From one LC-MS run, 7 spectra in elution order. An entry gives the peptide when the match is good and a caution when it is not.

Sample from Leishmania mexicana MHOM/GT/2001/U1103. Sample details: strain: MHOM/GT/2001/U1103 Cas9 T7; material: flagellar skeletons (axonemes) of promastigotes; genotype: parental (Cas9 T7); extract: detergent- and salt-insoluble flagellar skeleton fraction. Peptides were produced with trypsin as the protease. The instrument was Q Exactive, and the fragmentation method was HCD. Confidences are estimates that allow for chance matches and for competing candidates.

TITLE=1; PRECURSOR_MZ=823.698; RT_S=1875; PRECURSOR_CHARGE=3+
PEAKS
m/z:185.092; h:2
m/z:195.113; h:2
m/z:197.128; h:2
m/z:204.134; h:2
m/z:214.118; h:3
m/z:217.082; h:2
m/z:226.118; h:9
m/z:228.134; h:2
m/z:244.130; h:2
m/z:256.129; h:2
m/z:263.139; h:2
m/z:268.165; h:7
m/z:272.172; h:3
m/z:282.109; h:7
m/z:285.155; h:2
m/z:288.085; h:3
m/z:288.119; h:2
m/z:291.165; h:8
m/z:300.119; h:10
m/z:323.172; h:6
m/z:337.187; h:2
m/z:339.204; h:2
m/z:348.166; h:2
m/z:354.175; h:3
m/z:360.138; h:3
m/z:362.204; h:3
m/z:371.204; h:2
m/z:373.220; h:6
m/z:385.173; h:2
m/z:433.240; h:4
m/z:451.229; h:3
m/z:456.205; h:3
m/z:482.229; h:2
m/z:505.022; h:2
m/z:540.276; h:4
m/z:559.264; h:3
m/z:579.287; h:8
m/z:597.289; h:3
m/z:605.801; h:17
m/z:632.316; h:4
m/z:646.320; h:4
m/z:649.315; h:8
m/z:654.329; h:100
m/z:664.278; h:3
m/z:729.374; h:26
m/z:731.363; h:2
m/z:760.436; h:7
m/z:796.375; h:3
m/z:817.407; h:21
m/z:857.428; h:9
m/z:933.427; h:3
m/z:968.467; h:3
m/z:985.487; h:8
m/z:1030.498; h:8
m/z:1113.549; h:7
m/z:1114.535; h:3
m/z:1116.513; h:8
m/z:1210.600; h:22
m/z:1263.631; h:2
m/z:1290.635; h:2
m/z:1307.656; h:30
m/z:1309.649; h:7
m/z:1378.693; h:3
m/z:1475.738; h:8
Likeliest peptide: AAATSGVQYDDGDTPSDPASEAASGK at M+1
Confidence in the match: 90%
PTMs: none
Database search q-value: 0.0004
Organism: Leishmania mexicana
Observed mass: 2468.072 Da (M+1 peak)
Residues whose order the peaks leave open: T4-T14, P15-D17, P18-A19, S20-E21, G25-K26
Labelled peaks: {"204.134": "y2", "291.165": "y3", "362.204": "y4", "433.240": "y5", "649.315": "y7", "817.407": "y9", "1116.513": "y12", "214.118": "b3", "540.276": "b7-H2O"}

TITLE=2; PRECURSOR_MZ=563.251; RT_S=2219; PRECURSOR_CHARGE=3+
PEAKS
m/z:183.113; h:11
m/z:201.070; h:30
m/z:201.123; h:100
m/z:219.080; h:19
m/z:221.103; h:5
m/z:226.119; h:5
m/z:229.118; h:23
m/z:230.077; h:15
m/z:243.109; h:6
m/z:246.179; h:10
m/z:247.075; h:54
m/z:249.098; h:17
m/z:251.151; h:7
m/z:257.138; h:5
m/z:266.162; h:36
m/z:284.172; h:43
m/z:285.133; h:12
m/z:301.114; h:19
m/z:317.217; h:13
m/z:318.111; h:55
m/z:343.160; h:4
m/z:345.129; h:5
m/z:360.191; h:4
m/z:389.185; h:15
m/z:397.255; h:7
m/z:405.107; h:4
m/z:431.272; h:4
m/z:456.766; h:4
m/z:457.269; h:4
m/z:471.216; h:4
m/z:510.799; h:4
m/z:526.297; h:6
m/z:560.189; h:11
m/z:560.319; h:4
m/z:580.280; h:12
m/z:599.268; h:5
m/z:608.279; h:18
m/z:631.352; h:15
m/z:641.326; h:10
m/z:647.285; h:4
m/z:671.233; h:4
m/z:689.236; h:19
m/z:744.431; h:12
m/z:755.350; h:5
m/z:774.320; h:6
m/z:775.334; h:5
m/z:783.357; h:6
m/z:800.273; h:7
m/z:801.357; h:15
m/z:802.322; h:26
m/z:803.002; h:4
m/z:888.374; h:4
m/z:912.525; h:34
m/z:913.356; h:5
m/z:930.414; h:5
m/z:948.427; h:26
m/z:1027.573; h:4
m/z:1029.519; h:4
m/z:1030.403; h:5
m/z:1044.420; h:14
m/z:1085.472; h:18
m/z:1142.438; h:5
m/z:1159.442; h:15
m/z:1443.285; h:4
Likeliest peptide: MDLNQHFC(cam)DELHK at M+1
Confidence in the match: 98%
PTMs: carbamidomethylation on C8
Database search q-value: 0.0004
Organism: Leishmania mexicana
Observed mass: 1686.731 Da (M+1 peak)
Residues whose order the peaks leave open: M1-D2, L3-Q5, H12-K13
Labelled peaks: {"284.172": "y2", "397.255": "y3", "526.297": "y4", "641.326": "y5", "801.357": "y6", "948.427": "y7", "1085.472": "y8", "247.075": "b2", "266.162": "y2-H2O", "930.414": "y7-H2O", "219.080": "a2", "343.160": "int. DLN", "405.107": "int. C(cam)DE", "560.189": "int. HFC(cam)D"}

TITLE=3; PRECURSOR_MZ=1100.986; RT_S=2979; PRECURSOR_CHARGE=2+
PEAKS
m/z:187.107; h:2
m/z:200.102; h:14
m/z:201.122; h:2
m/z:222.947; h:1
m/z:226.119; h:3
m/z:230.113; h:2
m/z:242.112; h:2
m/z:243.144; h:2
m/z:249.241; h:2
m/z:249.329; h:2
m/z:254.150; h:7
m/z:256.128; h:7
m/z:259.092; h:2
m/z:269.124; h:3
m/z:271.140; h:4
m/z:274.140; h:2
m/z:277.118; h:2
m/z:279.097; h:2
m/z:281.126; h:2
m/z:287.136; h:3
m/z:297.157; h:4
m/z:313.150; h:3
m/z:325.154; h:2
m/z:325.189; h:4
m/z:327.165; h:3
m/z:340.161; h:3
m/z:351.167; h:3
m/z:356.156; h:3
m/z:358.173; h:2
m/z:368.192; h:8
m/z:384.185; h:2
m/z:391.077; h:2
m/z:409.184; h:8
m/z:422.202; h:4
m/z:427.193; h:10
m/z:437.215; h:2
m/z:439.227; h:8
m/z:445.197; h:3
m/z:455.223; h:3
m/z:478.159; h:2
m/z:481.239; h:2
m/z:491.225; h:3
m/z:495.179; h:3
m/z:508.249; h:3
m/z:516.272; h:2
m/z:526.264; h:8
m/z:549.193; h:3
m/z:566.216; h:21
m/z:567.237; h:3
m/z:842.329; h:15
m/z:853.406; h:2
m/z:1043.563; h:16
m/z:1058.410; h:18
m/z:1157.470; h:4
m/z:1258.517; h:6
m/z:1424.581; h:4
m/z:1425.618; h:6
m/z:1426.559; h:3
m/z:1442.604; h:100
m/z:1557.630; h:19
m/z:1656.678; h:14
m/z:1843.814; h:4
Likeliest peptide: GAAASSVVDPSTVSEFEAC(cam)C(cam)R at M+1
Confidence in the match: 99%
PTMs: carbamidomethylation on C19 and carbamidomethylation on C20
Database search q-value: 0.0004
Organism: Leishmania mexicana
Observed mass: 2199.957 Da (M+1 peak)
Residues whose order the peaks leave open: G1-A3, S6-V8, P10-S11, S14-E15, F16-E17, C19-R21
Labelled peaks: {"495.179": "y3", "566.216": "y4", "842.329": "y6", "1058.410": "y8", "1157.470": "y9", "1258.517": "y10", "1442.604": "y12", "1557.630": "y13", "200.102": "b3", "271.140": "b4", "358.173": "b5", "549.193": "y4-NH3", "1424.581": "y12-H2O", "340.161": "b5-H2O", "427.193": "b6-H2O", "526.264": "b7-H2O", "243.144": "a4", "187.107": "int. SV", "201.122": "int. TV", "230.113": "int. AAS", "256.128": "int. SSV-H2O", "274.140": "int. SSV", "277.118": "int. EF"}

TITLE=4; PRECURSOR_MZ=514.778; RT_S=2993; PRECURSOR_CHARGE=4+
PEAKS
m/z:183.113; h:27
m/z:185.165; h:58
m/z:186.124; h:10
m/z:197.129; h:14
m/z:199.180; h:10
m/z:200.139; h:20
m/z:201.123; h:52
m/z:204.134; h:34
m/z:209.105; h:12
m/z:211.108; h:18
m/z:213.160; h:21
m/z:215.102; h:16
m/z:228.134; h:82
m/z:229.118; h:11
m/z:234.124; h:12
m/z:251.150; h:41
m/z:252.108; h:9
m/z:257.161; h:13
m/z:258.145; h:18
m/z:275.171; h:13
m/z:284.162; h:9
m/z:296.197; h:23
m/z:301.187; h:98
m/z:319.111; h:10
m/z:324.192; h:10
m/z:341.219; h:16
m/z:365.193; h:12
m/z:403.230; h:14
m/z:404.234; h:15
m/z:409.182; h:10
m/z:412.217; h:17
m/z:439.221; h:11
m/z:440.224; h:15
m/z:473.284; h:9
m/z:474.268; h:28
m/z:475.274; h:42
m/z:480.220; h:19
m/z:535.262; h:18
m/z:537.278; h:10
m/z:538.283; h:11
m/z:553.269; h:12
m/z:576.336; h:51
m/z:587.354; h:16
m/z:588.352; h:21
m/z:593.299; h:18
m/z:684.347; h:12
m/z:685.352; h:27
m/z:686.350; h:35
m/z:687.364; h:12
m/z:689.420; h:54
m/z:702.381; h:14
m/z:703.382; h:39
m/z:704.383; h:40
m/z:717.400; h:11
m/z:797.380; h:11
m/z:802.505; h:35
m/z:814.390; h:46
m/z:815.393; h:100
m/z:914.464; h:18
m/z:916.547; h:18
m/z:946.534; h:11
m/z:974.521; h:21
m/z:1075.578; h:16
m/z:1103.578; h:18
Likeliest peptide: IHNTSVEGLRELIYEPGK at M+1
Confidence in the match: 90%
PTMs: none
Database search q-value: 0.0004
Organism: Leishmania mexicana
Observed mass: 2055.083 Da (M+1 peak)
Residues whose order the peaks leave open: I1-H2, T4-S5, E7-I13, Y14-E15, G17-K18
Labelled peaks: {"204.134": "y2", "301.187": "y3", "593.299": "y5", "702.381": "y12++", "251.150": "b2", "365.193": "b3", "553.269": "b5", "186.124": "y2-H2O", "284.162": "y3-NH3", "412.217": "y4-H2O", "535.262": "b5-H2O"}

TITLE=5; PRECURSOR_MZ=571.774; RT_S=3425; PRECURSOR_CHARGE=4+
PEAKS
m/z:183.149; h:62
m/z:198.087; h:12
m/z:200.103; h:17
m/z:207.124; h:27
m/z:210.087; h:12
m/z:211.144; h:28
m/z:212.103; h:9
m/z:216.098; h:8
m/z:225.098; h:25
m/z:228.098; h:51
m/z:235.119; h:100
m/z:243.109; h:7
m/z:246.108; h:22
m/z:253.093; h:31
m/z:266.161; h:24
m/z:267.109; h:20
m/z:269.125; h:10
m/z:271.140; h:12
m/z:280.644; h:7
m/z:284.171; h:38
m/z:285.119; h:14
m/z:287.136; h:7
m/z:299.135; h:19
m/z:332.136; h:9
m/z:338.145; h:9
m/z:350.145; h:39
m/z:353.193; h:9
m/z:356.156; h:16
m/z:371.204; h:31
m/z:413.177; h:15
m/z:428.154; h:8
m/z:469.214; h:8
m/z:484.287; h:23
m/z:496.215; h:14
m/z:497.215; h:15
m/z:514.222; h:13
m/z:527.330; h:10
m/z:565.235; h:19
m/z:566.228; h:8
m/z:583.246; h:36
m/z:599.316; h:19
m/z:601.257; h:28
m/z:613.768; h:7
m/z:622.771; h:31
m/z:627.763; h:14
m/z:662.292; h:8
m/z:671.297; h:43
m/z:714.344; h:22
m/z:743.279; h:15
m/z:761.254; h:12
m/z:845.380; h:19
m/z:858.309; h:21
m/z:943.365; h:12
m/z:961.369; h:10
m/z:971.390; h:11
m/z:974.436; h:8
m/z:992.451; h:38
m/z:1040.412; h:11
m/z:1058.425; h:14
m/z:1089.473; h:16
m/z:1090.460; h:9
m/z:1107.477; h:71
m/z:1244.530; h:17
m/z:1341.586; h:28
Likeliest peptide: SGTAGGTSIPLPHDFMDDLSHK at M+1
Confidence in the match: 99%
PTMs: none
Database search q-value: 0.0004
Organism: Leishmania mexicana
Observed mass: 2283.067 Da (M+1 peak)
Residues whose order the peaks leave open: S1-T3, A4-L11, H21-K22
Labelled peaks: {"284.171": "y2", "371.204": "y3", "484.287": "y4", "599.316": "y5", "714.344": "y6", "845.380": "y7", "992.451": "y8", "1107.477": "y9", "1244.530": "y10", "622.771": "y10++", "1341.586": "y11", "671.297": "y11++", "246.108": "b3", "266.161": "y2-H2O", "353.193": "y3-H2O", "974.436": "y8-H2O", "1089.473": "y9-H2O", "613.768": "y10-H2O++", "662.292": "y11-H2O++", "228.098": "b3-H2O", "299.135": "b4-H2O", "356.156": "b5-H2O", "413.177": "b6-H2O", "514.222": "b7-H2O", "601.257": "b8-H2O", "183.149": "int. IP-CO", "198.087": "int. GGT-H2O", "207.124": "int. PH-CO", "211.144": "int. IP", "216.098": "int. GGT", "225.098": "int. SH", "235.119": "int. PH", "253.093": "int. HD", "287.136": "int. GTAG", "350.145": "int. PHD", "497.215": "int. PHDF", "743.279": "int. PHDFMD"}

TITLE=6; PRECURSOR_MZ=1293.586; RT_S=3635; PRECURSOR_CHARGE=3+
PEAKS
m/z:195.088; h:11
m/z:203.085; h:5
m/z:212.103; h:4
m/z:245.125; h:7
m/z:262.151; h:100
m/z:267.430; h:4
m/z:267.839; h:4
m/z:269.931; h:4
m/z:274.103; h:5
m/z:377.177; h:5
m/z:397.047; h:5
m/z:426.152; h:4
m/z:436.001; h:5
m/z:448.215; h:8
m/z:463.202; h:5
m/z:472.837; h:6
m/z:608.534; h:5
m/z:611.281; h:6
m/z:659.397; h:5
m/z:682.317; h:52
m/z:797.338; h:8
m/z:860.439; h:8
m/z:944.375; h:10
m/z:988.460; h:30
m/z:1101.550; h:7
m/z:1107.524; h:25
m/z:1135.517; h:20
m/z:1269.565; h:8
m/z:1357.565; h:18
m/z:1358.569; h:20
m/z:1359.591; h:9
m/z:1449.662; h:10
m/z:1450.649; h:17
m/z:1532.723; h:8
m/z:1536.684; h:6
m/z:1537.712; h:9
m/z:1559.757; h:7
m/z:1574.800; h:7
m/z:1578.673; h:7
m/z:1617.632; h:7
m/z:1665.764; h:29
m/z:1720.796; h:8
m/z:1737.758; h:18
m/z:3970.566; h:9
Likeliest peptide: MADSANEIRFPC(cam)GQGIAGTVAESGVGENIM(ox)DAYADSR at M+3
Confidence in the match: 80%
Runners-up: MADSANEIRFPC(cam)GQ(deam)GIAGTVAESGVGENIM(ox)DAYADSR at M+2, probability 10%
Observed mass: 3877.736 Da (M+3 peak)
Labelled peaks, assuming the first: {"262.151": "y2", "377.177": "y3", "448.215": "y4", "611.281": "y5", "682.317": "y6", "797.338": "y7", "944.375": "y8", "1357.565": "y12", "203.085": "b2", "988.460": "b9", "1135.517": "b10", "245.125": "y2-NH3", "1449.662": "y14-CH4SO", "1536.684": "y15-CH4SO", "1107.524": "a10", "274.103": "int. ADS", "1358.569": "y12 M+1"}

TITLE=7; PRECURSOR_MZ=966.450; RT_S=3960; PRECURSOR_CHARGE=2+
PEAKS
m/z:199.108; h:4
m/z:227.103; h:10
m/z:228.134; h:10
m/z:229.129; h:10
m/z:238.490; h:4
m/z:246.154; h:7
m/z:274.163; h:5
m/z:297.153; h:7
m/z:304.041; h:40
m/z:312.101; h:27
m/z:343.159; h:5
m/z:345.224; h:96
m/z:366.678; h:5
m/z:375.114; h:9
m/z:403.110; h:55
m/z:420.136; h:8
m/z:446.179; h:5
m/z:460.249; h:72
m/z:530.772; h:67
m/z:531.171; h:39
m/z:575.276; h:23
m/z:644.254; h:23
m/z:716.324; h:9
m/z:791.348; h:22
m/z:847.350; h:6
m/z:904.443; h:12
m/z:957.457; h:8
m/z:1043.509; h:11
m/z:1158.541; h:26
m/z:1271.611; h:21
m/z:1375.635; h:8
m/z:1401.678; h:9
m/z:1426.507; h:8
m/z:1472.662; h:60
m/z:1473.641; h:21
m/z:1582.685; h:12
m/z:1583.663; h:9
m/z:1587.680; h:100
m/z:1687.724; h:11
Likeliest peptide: C(pyrocam)C(cam)VQLLDRLSEDDVAR
Confidence in the match: 90%
PTMs: cyclised carbamidomethylation on C1 and carbamidomethylation on C2
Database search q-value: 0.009
Organism: Leishmania mexicana
Observed mass: 1930.885 Da
Residues whose order the peaks leave open: C1-C2, L6-D7, S10-E11, A15-R16
Labelled peaks: {"246.154": "y2", "345.224": "y3", "460.249": "y4", "575.276": "y5", "791.348": "y7", "904.443": "y8", "530.772": "y9++", "304.041": "b2", "403.110": "b3", "531.171": "b4", "644.254": "b5", "1472.662": "b12", "1587.680": "b13", "229.129": "y2-NH3", "1043.509": "y9-NH3", "1158.541": "y10-NH3", "1271.611": "y11-NH3", "375.114": "a3", "957.457": "p-H2O++", "228.134": "int. VQ"}